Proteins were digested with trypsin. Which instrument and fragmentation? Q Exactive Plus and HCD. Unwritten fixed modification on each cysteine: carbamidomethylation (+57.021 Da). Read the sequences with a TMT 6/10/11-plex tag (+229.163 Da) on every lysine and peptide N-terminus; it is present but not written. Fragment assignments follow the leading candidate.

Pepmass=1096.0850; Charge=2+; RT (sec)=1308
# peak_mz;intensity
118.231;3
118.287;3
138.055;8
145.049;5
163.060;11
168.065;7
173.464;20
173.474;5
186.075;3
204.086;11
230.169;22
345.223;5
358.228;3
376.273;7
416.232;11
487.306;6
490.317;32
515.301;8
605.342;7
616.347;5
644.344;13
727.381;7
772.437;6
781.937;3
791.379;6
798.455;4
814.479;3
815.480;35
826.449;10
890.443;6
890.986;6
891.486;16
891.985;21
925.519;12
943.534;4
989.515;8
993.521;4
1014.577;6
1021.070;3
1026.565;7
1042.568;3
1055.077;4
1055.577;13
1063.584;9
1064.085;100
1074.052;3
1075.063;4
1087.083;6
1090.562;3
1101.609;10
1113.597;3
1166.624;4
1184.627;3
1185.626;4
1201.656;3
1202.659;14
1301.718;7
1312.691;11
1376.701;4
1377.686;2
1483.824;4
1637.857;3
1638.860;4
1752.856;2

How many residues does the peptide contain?
A total of 16 residues.

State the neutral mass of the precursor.
The neutral mass is 2190.155 Da, from (m/z − 1.00728) × 2.

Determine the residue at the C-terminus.
K, lysine.

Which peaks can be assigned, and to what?
376.27 [y1]; 490.32 [y2]; 605.34 [y3]; 815.48 [y5]; 943.53 [y6]; 1014.58 [y7]; 1101.61 [y8]; 1202.66 [y9]; 1301.72 [y10]; 416.23 [b2]; 515.30 [b3]; 644.34 [b4]; 791.38 [b5]; 890.44 [b6]; 989.52 [b7]; 1090.56 [b8]; 1376.70 [b11]; 798.46 [y5-NH3]; 925.52 [y6-H2O]; 1185.63 [y9-NH3]; 1483.82 [y12-CH4SO]; 727.38 [b5-CH4SO]; 826.45 [b6-CH4SO]; 1026.57 [b8-CH4SO]; 1113.60 [b9-CH4SO]; 1184.63 [b10-CH4SO]; 1312.69 [b11-CH4SO]; 1637.86 [b14-CH4SO]; 487.31 [a3]; 616.35 [a4]; 1064.09 [prec-CH4SO++]; 1087.08 [prec-H2O++]; 230.17 [intact tag]; 1638.86 [b14-CH4SO M+1]

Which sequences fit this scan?
GEVEM[Oxidation]VVTSAQPLDNK (almost certain)

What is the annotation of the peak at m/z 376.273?
The ion observed at m/z 376.273 is y1. It represents the last residue (K), charge 1+.

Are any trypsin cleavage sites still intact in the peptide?
Zero.

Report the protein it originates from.
ATP synthase subunit 5, mitochondrial (CTHT_0005850, G0RY90, Chaetomium thermophilum), residues 147 to 162.

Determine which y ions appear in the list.
y1, y2, y3, y5, y6, y7, y8, y9 and y10.